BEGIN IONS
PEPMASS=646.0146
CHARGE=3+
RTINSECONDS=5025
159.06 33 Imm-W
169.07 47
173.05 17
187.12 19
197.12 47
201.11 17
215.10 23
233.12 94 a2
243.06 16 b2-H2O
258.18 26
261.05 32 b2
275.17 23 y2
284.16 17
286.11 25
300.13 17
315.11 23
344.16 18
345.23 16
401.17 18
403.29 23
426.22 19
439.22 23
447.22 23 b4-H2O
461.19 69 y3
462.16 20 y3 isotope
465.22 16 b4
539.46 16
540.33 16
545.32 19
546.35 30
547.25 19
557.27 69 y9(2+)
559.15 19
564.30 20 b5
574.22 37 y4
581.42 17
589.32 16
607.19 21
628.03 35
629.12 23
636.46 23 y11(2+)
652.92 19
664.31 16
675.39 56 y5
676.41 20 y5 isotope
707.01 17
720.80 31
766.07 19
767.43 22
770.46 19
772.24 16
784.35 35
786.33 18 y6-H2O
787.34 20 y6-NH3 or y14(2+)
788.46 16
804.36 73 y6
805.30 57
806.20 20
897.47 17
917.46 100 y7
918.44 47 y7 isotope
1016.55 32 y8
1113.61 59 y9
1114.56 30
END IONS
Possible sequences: {"FICTVTGTPVIETIWQK": "99%"}
Elemental formula: C90H142N20O25S
Calculated monoisotopic mass: 1935.0176 Da
Mass error: +2.3 ppm
Matched intensity: 48%
Observed mass: 1935.022 Da

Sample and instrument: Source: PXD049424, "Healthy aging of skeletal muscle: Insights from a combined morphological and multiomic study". The sample under study is from Homo sapiens. Sample details: material: skeletal muscle biopsy; clinical group: healthy (no neuromuscular disorder); extract: whole tissue protein lysate, tryptic digest. Enzymatic digestion was performed using trypsin. Peptides were fragmented with HCD and the spectra were recorded on Orbitrap Fusion Lumos. Expect fragment mass errors of up to 0.5 m/z.